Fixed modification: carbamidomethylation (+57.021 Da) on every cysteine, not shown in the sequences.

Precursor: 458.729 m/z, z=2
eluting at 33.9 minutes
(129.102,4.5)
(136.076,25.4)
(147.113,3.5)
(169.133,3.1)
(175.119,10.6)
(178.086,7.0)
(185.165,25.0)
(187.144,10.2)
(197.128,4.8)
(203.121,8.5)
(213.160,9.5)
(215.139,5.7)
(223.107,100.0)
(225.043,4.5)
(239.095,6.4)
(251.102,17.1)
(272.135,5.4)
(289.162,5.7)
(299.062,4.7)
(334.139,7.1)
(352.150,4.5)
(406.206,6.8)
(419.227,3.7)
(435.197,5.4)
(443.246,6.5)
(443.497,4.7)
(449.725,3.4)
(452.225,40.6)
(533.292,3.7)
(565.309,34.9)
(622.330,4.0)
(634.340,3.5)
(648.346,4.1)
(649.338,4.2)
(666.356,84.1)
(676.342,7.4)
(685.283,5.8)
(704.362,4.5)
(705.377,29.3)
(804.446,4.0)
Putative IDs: {"SYTLYNR": "confident"}
Elemental formula: C41H61N11O13; Theoretical neutral mass: 915.4450 Da; Cleavages seen: 5 of 6; Organism: Homo sapiens; Residues whose order the peaks leave open: S1-Y2
Assignments: 175.119 (y1) | 289.162 (y2) | 452.225 (y3) | 565.309 (y4) | 666.356 (y5) | 251.102 (b2) | 352.150 (b3) | 272.135 (y2-17) | 435.197 (y3-17) | 648.346 (y5-18) | 406.206 (y6-18(2+)) | 334.139 (b3-18) | 223.107 (a2) | 449.725 (prec-18(2+)) | 187.144 (int(TL-28)) | 197.128 (int(TL-18)) | 215.139 (int(TL)) | 136.076 (Imm-Y)

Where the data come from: The sample was obtained from Homo sapiens. The experiment used HCD for fragmentation.